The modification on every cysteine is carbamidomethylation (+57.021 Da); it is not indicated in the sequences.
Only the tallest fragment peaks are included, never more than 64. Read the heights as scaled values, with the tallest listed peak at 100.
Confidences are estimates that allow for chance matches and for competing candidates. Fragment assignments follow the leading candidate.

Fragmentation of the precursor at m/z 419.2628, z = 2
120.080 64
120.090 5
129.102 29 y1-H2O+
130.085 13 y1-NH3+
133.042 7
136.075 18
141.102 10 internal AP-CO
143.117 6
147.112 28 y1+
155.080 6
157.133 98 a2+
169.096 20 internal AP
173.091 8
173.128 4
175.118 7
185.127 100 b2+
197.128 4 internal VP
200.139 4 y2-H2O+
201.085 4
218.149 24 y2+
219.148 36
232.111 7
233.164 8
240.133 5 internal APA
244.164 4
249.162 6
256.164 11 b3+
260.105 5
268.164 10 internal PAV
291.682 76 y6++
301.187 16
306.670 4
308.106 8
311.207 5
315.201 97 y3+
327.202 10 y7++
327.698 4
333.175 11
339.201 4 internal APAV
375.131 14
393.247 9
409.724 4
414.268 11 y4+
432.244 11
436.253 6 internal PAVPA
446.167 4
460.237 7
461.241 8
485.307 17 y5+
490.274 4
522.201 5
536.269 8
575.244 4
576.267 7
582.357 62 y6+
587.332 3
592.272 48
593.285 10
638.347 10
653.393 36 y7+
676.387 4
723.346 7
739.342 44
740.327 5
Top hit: ALAPAVPAK - 99%
Mods: none; Molecular formula: C39H68N10O10; Monoisotopic mass: 836.5120 Da; Matched intensity: 60%; From protein: Protein HIRA (hira-1, Q09589); Species: Caenorhabditis elegans

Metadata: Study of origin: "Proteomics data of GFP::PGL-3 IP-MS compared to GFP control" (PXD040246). The sample material stems from Caenorhabditis elegans. The proteins were cleaved with trypsin. Tandem mass spectra were obtained on Orbitrap Exploris 480 by means of HCD fragmentation.